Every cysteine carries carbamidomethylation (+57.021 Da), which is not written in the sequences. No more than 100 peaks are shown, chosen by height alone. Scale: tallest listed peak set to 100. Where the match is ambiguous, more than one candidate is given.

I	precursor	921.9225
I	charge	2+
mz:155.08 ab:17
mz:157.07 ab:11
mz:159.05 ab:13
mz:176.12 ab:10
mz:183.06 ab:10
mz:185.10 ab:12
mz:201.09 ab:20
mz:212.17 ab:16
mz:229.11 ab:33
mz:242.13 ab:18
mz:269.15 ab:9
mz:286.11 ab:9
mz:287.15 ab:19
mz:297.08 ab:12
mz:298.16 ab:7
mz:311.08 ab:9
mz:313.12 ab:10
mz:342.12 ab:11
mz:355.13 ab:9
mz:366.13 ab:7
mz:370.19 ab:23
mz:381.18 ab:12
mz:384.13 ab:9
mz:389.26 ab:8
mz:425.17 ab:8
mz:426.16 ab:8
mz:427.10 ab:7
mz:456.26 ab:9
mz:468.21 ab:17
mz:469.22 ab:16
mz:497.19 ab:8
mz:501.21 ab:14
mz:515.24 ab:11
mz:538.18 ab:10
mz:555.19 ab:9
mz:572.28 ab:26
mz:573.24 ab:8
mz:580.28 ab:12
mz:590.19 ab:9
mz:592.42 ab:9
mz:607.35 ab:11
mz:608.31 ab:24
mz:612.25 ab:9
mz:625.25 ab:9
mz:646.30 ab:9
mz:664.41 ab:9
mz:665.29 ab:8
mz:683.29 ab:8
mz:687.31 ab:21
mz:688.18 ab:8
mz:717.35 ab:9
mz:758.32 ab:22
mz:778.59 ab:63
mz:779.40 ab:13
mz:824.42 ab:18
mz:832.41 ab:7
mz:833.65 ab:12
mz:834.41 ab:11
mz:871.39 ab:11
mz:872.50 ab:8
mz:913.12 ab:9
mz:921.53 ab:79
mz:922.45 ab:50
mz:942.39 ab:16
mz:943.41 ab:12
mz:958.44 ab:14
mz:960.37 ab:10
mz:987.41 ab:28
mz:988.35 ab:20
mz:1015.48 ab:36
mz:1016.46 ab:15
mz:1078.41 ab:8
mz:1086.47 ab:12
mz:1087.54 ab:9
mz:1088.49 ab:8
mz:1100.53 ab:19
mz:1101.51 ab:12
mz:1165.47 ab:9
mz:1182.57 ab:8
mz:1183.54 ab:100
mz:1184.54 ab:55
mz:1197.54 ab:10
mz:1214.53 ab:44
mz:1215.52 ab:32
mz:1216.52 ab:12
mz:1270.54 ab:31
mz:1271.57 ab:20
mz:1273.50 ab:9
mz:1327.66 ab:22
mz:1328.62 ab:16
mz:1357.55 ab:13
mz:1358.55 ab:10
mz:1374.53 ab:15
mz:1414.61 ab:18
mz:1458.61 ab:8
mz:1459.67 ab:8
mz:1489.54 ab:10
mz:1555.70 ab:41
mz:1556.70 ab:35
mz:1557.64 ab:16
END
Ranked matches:
1. EANNGSSPAGSLADAMSQK[+8.0142] - high
Modified residues: a heavy SILAC label on K19
Chemical formula: C66[13C]6H119N21[15N]2O31S
Share of listed intensity explained: 34%
Bond coverage: 15 of 18
Protein: Signal transducer and activator of transcription 5B (STAT5B, P51692)
Organism: Homo sapiens
Observed mass: 1841.830 Da
Marked peaks: y1 at 155.08 | y3 at 370.19 | y4 at 501.21 | y5 at 572.28 | y6 at 687.31 | y7 at 758.32 | y8 at 871.39 | y9 at 958.44 | y10 at 1015.48 | y11 at 1086.47 | y12 at 1183.54 | y12^2 at 592.42 | y13 at 1270.54 | y14 at 1357.55 | y15 at 1414.61 | b2 at 201.09 | b6 at 573.24 | b2-18 at 183.06 | b3-18 at 297.08 | b5-18 at 468.21 | b6-18 at 555.19 | a3 at 287.15 | prec-18^2 at 913.12 | y6 iso1 at 688.18 | y10 iso1 at 1016.46 | y11 iso1 at 1087.54 | y12 iso1 at 1184.54 | y14 iso1 at 1358.55

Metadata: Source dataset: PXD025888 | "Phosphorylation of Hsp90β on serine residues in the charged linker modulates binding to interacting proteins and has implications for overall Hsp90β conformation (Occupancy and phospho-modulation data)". The sample comes from Homo sapiens. Data acquired on Orbitrap Fusion. Fragments were measured at unit resolution, so match them within 0.5 m/z.